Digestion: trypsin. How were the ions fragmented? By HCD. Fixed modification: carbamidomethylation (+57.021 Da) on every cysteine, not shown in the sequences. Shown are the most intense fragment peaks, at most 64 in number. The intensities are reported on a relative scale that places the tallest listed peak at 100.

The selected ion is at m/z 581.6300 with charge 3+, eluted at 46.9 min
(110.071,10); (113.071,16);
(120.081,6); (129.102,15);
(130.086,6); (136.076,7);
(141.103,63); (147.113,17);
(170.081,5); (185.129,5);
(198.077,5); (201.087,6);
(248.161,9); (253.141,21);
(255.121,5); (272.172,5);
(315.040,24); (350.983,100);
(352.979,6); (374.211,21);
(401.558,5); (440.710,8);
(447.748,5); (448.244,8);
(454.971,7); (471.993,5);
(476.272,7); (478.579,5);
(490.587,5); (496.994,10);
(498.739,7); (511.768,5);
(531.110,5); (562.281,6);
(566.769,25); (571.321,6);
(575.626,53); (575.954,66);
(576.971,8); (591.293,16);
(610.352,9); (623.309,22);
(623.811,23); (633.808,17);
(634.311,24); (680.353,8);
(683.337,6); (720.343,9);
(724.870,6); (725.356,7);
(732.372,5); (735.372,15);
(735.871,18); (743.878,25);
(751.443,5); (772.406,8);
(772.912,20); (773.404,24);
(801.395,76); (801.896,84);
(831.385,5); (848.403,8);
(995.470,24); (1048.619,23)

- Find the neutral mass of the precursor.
  The calculation (m/z − 1.00728) × 3 returns 1741.868 Da.

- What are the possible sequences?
  #1 [+42.0106]-VDQLLHFQEDVTEK 90%

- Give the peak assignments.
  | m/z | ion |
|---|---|
| 147.11 | y1 |
| 476.27 | y4 |
| 591.29 | y5 |
| 720.34 | y6 |
| 848.40 | y7 |
| 995.47 | y8 |
| 566.77 | y9^2 |
| 623.31 | y10^2 |
| 743.88 | y12^2 |
| 801.40 | y13^2 |
| 448.24 | b7^2 |
| 634.31 | b10^2 |
| 129.10 | y1-H2O |
| 130.09 | y1-NH3 |
| 831.39 | y7-NH3 |
| 735.37 | y12-NH3^2 |
| 725.36 | b12-H2O^2 |
| 575.63 | p-H2O^3 |
| 575.95 | p-NH3^3 |
| 110.07 | H immonium |
| 120.08 | F immonium |
| 623.81 | y10^2 13C |
| 735.87 | y12-NH3^2 13C |
| 801.90 | y13^2 13C |

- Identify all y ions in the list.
  y1, y4, y5, y6, y7, y8, y9, y10, y12 and y13.

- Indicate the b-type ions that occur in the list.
  b7 and b10.

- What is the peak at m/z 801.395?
  For m/z 801.395, the assignment is y13^2: the last 13 residues (DQLLHFQEDVTEK), charge 2+.

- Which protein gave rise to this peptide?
  Myosin light chain kinase 3 (MYLK3, Q32MK0), residues 36 to 49.